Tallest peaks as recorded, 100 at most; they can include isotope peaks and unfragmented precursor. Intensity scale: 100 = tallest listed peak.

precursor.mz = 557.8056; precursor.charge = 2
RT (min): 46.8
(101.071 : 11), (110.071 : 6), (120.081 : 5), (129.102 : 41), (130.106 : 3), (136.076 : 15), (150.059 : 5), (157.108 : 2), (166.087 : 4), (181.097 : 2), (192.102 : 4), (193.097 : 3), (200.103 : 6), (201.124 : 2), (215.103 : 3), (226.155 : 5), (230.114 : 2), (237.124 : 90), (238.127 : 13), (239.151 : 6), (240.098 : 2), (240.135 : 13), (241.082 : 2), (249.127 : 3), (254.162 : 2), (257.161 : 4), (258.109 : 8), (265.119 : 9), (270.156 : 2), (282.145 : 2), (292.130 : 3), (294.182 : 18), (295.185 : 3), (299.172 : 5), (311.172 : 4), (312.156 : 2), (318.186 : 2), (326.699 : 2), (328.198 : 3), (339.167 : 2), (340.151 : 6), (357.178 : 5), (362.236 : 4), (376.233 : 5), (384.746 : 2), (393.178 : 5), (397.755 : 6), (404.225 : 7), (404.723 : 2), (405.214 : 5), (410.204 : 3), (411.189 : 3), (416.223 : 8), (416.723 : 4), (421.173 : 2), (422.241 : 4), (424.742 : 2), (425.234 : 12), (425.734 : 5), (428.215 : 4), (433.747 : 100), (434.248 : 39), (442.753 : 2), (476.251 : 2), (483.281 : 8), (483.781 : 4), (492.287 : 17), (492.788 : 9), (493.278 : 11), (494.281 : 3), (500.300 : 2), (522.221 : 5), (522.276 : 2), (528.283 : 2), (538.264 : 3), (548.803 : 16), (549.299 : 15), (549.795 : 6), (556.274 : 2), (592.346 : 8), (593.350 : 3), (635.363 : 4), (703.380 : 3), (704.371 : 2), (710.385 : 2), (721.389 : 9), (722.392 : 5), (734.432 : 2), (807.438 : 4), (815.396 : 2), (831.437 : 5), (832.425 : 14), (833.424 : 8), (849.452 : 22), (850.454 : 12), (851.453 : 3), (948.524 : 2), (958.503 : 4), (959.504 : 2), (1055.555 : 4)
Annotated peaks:
150.059  y1 +M
249.127  y2 +V
958.503  y8
254.162  b2 +RP
270.156  b4 2+ +RE
326.699  b5 2+ +L
376.233  b6 2+ +V
433.747  b7 2+ +D
483.281  b8 2+ +V
522.276  b4-NH3
635.363  b5-NH3
318.186  b5-NH3 2+
734.432  b6-NH3
849.452  b7-NH3
424.742  b7-H2O 2+
425.234  b7-NH3 2+
948.524  b8-NH3
548.803  precursor-H2O 2+
710.385  internal-PRELVD
425.734  b7-NH3 2+ M+1
434.248  b7 2+ M+1
483.781  b8 2+ M+1
850.454  b7-NH3 M+1
851.453  b7-NH3 M+2
959.504  y8 M+1
Matches:
1) RPRELVDVM (secure)
Modifications: none | Molecular formula: C47H83N15O14S | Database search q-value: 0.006 | Organism: Homo sapiens | Precursor neutral mass: 1113.597 Da
Probable second peptide in the scan: TYQEVAQKF (2+, m/z 557.28): y1 166.087, b2 265.119, y2 294.182, b3 393.178, y3 422.241, y4 493.278, b4 522.221, y5 592.346, y6 721.389

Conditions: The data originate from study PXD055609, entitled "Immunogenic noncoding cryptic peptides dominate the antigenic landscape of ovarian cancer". Organism: Homo sapiens. The sample: clinical group: metastatic ovarian cancer; extract: HLA class I immunopeptidome. The analysis was done without digesting the sample with a protease. Fragmentation was carried out by HCD, with Orbitrap Eclipse as the instrument.